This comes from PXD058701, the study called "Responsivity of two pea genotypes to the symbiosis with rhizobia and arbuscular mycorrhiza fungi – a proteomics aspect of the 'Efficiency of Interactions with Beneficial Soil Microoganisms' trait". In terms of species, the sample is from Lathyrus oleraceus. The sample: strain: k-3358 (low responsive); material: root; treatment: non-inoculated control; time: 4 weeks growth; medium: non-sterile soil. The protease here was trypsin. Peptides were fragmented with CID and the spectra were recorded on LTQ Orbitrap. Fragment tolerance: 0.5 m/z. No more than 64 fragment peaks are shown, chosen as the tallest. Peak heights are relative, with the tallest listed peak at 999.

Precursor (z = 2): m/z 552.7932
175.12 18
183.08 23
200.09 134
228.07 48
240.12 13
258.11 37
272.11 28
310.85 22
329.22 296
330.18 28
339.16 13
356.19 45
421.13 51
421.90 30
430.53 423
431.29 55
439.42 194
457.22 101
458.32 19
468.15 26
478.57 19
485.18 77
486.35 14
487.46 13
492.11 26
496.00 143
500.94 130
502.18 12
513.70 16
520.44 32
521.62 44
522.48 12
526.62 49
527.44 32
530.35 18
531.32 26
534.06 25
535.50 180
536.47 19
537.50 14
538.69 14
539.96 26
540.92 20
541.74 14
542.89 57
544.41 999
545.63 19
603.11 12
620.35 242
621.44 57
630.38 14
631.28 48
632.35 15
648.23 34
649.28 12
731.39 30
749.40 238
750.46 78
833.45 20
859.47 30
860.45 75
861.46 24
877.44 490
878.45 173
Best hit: NIQEYKGPR [99%]
Chemical formula: C48H77N15O15
Theoretical neutral mass: 1103.5724 Da
Matched intensity: 52%
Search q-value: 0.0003
From protein: Protein disulfide-isomerase (KIW84_052612, A0A9D4WP68)
Residues: 120-128
Protein's organism: Pisum sativum
Neutral mass: 1103.572 Da
Residues whose order the peaks leave open: none
Fragment assignments: y(7) at 877.44, y(3) at 329.22, y(5) at 620.35, y(6) at 749.40, y(7)++ at 439.42, y(7) iso1 at 878.45, y(8)++ at 496.00, a(2) at 200.09, y(4) at 457.22, y(6) iso1 at 750.46, b(4) at 485.18, y(7)-NH3 at 860.45, y(5) iso1 at 621.44, b(2) at 228.07, b(5)-NH3 at 631.28, b(3) at 356.19, b(5) at 648.23, y(6)-H2O at 731.39, y(7)-H2O at 859.47, y(2) at 272.11, b(4)-NH3 at 468.15, y(7)-NH3 iso1 at 861.46, y(5)++ at 310.85, b(7) at 833.45, y(4) iso1 at 458.32, y(1) at 175.12, b(5)-NH3 iso1 at 632.35, b(4) iso1 at 486.35, b(5) iso1 at 649.28